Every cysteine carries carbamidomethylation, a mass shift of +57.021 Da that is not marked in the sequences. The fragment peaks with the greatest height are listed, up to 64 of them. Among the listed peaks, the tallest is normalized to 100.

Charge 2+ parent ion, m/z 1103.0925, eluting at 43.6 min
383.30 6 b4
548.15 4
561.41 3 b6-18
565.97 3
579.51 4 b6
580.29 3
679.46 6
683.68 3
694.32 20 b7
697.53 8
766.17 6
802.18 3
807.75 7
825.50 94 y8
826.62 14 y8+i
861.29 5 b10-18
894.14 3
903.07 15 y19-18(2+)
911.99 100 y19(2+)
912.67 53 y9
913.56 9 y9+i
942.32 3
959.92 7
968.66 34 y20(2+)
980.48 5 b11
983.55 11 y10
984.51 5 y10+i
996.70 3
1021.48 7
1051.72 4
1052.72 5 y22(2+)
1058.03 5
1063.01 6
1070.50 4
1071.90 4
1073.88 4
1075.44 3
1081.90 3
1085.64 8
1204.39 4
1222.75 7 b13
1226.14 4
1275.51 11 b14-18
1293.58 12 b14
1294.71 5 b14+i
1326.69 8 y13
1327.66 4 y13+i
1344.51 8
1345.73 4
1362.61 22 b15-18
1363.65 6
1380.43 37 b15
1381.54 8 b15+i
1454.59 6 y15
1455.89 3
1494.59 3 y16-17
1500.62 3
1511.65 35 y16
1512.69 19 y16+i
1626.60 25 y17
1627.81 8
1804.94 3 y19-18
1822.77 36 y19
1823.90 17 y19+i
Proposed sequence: TPALPVN(+0.98)GGATELASPPQGSVLK, probability 98%
Mods: deamidation on N7
Mass error: +0.7 ppm
Bond coverage: 11 of 22
Residues the ladder does not order: P2-A3, P5-V6, G9-A10, E12-L13, P16-K23

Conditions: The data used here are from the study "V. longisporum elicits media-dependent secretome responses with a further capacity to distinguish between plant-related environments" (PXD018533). The sample was obtained from Verticillium longisporum. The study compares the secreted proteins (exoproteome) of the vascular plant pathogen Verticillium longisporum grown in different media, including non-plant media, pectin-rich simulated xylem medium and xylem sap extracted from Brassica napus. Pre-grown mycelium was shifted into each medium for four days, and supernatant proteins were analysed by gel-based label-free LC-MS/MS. Cleavage enzyme: trypsin. Instrument: LTQ Orbitrap Velos, CID. MS2 resolution: low (0.5 m/z tolerance).